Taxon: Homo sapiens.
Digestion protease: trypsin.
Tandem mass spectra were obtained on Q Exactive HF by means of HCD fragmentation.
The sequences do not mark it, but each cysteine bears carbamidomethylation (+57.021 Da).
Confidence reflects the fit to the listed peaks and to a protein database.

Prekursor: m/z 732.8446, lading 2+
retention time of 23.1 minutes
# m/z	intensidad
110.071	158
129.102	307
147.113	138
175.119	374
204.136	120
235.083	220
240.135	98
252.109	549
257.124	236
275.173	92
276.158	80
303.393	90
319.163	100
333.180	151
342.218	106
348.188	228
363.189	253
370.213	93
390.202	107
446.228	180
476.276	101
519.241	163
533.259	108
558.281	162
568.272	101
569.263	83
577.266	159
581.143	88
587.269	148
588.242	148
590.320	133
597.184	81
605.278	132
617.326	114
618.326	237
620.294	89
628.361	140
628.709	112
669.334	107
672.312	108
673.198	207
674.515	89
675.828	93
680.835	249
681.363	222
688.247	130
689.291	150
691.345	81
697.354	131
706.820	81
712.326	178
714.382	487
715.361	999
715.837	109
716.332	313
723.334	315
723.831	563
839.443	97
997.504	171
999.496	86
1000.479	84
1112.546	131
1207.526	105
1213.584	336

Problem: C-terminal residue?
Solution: Residue: lysine (K).

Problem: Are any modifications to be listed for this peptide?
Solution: No, none.

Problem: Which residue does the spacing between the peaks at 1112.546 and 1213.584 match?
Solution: Spacing 101.038 -> threonine (T), residue mass 101.048.

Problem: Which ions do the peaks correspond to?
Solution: 147.113 y(1); 204.136 y(2); 348.188 y(4); 681.363 y(7); 839.443 y(9); 997.504 y(11); 1112.546 y(12); 1213.584 y(13); 675.828 y(14)(2+); 252.109 b(2); 129.102 y(1)-18; 235.083 b(2)-17; 723.831 p-18(2+); 110.071 immonium H

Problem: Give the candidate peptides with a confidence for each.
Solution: NHTDSAGTPHVSGGK
Estimated confidence: firm, 99%
Competing matches: none

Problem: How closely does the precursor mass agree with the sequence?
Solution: The theoretical m/z is 732.8449, which gives an error of -0.5 ppm.

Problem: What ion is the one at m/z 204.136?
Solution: The signal at m/z 204.136 corresponds to y(2), namely the last 2 residues (GK), charge 1+.

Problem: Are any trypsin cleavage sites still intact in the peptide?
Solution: No missed cleavages.

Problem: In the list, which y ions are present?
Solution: y1, y2, y4, y7, y9, y11, y12, y13 and y14.